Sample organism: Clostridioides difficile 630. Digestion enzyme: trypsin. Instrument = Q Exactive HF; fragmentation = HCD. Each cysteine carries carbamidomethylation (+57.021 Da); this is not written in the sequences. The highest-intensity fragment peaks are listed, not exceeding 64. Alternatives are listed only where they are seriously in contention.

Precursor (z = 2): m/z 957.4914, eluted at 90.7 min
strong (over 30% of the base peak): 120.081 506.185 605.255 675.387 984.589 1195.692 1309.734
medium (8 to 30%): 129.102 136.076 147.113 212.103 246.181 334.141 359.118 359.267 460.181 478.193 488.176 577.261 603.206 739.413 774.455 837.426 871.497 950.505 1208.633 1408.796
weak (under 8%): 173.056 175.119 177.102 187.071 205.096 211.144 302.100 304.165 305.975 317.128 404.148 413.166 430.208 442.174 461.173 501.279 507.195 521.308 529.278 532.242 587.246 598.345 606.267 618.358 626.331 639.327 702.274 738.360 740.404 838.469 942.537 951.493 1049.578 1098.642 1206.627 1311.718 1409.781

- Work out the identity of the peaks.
  y1 147.113
y2 246.181
y3 359.267
y5 618.358
y6 675.387
y7 774.455
y9 984.589
y10 1098.642
y11 1195.692
y11++ 598.345
y12 1309.734
y13 1408.796
b2 173.056
b3 302.100
b4 359.118
b5 506.185
b6 605.255
y1-H2O 129.102
b5-H2O 488.176
b6-H2O 587.246
b7-NH3 702.274
a5 478.193
a6 577.261
internal GF-CO 177.102
internal GE 187.071
internal GF 205.096
internal PL 211.144
internal NP 212.103
internal GFV 304.165
internal VGC 317.128
internal EGF 334.141
internal PNPLV 521.308
internal PLVGCV 626.331
Imm-F 120.081

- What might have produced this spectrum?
  N[+0.9840]GEGFVNPNPLVGCVIVK
Probability correct: 98%

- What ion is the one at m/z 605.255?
  m/z 605.255 = b6; the first 6 residues (NGEGFV), charge 1+.

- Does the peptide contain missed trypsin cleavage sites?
  There are none.

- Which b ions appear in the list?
  b2, b3, b4, b5 and b6.

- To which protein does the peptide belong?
  Riboflavin biosynthesis protein RibD (ribD, Q186Q7), residues 23 to 40.